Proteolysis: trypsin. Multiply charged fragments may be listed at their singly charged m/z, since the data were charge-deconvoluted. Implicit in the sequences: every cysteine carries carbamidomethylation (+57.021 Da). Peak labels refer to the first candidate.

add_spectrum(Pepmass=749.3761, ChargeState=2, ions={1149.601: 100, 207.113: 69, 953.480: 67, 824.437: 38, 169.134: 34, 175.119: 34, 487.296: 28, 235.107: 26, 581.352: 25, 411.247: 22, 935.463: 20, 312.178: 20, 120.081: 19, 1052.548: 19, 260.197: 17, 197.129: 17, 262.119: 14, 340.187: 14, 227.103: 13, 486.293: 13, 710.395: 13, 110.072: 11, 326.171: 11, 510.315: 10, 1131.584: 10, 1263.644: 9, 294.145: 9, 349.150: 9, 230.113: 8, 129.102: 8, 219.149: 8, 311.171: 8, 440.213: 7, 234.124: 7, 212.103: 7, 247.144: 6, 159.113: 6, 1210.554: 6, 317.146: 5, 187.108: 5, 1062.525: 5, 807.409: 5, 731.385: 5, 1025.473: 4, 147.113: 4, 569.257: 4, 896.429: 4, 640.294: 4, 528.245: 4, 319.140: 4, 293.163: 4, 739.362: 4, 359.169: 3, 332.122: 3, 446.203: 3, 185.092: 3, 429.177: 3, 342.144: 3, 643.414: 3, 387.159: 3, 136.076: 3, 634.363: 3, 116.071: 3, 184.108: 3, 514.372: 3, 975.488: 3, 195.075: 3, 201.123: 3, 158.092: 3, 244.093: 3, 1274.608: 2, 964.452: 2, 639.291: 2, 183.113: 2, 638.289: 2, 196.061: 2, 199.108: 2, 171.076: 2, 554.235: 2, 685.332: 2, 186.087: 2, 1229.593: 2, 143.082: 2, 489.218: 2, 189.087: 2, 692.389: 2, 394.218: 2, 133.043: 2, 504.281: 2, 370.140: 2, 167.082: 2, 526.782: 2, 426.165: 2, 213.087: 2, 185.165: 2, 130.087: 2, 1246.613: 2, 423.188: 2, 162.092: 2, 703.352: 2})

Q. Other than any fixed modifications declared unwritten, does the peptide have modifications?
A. Nope.

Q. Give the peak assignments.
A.
mz,ion
175.12,y_1
312.18,y_2
411.25,y_3
510.32,y_4
581.35,y_5
710.40,y_6
824.44,y_7
953.48,y_8
1052.55,y_9
526.78,y_9^2+
1149.60,y_10
1263.64,y_11
235.11,b_2
349.15,b_3
446.20,b_4
158.09,y_1-17
394.22,y_3-17
692.39,y_6-18
807.41,y_7-17
935.46,y_8-18
1131.58,y_10-18
1246.61,y_11-17
332.12,b_3-17
429.18,b_4-17
528.25,b_5-17
207.11,a_2
169.13,PV-28 internal
184.11,NP-28 internal
197.13,PV internal
212.10,NP internal
234.12,FN-28 internal
244.09,EN internal
262.12,FN internal
311.17,NPV internal
326.17,PVE internal
359.17,FNP internal
440.21,NPVE internal
569.26,PVENE internal
640.29,PVENEA internal
110.07,imm(H)
120.08,imm(F)

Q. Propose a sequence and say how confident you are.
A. SFNPVENEAVVHR (prob. 99%)

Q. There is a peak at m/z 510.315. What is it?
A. That's y_4 at m/z 510.315, in other words the last 4 residues (VVHR), charge 1+.